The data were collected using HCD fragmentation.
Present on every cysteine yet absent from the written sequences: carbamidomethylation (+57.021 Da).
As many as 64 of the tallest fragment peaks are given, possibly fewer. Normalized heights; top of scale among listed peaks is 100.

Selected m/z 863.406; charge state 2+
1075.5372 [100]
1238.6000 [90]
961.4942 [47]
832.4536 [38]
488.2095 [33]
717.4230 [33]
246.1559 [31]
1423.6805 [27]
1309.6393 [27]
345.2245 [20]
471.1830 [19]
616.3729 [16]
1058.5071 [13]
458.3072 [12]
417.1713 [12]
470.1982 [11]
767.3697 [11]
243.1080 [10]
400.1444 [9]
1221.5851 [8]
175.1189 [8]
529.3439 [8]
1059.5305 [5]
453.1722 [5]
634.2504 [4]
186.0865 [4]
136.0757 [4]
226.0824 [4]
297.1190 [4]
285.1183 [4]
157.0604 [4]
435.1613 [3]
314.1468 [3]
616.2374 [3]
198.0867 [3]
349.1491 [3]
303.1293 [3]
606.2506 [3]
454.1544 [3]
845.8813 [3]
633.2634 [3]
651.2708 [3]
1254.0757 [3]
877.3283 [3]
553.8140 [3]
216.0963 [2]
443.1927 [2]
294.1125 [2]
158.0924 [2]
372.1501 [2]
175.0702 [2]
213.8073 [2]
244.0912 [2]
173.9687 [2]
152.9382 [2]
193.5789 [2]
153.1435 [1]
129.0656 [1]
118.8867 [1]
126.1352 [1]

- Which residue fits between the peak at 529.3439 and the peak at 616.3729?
  Observed 87.0290, residue mass 87.0320, matched to serine (S).

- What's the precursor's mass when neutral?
  1724.797 Da, the result of (m/z minus 1.00728) times 2.

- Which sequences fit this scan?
  1. SSQNAYNEDTSALVAR (firm)

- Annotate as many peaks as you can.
  175.1189: y1 +R | 246.1559: y2 +A | 345.2245: y3 +V | 458.3072: y4 +L | 529.3439: y5 +A | 616.3729: y6 +S | 717.4230: y7 +T | 832.4536: y8 +D | 961.4942: y9 +E | 1075.5372: y10 +N | 1238.6000: y11 +Y | 1309.6393: y12 +A | 1423.6805: y13 +N | 175.0702: b2 +SS | 303.1293: b3 +Q | 417.1713: b4 +N | 488.2095: b5 +A | 651.2708: b6 +Y | 158.0924: y1-NH3 | 1058.5071: y10-NH3 | 767.3697: y14-H2O++ | 157.0604: b2-H2O | 285.1183: b3-H2O | 400.1444: b4-NH3 | 470.1982: b5-H2O | 471.1830: b5-NH3 | 633.2634: b6-H2O | 634.2504: b6-NH3 | 877.3283: b8-NH3 | 186.0865: internal NA | 198.0867: internal SQ-H2O | 216.0963: internal SQ | 226.0824: internal NE-H2O | 243.1080: internal QN | 244.0912: internal NE | 314.1468: internal QNA | 349.1491: internal NAY | 136.0757: immonium Y

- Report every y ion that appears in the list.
  y1, y2, y3, y4, y5, y6, y7, y8, y9, y10, y11, y12 and y13.